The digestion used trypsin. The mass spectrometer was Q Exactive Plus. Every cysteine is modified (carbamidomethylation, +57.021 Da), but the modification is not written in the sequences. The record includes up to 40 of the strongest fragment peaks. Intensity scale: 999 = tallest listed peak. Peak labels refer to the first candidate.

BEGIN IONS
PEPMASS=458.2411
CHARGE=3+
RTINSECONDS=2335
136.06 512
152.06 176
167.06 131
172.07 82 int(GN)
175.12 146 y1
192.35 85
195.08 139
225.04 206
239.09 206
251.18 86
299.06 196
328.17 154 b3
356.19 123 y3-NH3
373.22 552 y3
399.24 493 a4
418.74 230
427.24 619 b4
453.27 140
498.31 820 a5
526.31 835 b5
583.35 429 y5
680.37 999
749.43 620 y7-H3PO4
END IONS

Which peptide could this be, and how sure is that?
#1 RGNVVPS(+79.97)PLPTR (secure)

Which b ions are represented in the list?
b3, b4 and b5.

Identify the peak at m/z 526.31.
The m/z 526.31 peak is b5, meaning the first 5 residues (RGNVV), charge 1+.

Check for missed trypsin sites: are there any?
Missed cleavage count: 1; located after R1.

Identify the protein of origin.
Calcium-regulated heat-stable protein 1 (CARHSP1, Q9Y2V2), residues 35 to 46.